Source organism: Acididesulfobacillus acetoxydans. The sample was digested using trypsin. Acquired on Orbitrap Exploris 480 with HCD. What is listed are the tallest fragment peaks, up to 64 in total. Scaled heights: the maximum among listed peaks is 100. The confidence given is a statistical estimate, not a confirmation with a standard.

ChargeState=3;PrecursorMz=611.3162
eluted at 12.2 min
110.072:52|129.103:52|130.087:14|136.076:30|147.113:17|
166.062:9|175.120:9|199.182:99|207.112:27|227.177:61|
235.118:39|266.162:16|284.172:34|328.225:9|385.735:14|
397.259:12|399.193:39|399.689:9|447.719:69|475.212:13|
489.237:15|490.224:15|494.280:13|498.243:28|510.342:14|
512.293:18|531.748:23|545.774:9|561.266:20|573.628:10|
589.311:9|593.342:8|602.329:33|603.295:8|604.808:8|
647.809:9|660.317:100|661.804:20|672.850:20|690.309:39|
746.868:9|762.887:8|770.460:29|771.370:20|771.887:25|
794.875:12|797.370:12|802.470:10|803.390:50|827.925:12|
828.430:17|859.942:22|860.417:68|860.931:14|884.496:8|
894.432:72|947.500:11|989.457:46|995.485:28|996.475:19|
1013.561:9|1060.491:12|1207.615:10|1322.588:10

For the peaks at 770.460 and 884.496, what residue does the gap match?
The step is 114.036; asparagine (N) has residue mass 114.043 and matches it.

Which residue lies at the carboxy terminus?
Lysine [K].

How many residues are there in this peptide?
Number of residues: 15.

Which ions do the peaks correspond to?
imm H (110.072); y1-H2O (129.103); y1-NH3 (130.087); imm Y (136.076); y1 (147.113); a2 (199.182); b2 (227.177); y2-H2O (266.162); y2 (284.172); y6++ (385.735); y3 (397.259); y4 (510.342); b9++ (531.748); b11++ (661.804); y11++ (672.850); y6 (770.460); y13-NH3++ (794.875); y13++ (803.390); y14++ (859.942); y7 (884.496); y8 (1013.561); y10 (1207.615); b11 (1322.588)

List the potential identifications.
{"ILNM[+15.9949]HGHENPYLLHK": "very strong"}
Probable co-eluting peptide: YAEGLEAGEER (2+, m/z 612.28): y1 (175.120); y5 (561.266); y6 (690.309); y8 (860.417); y9 (989.457); y10 (1060.491)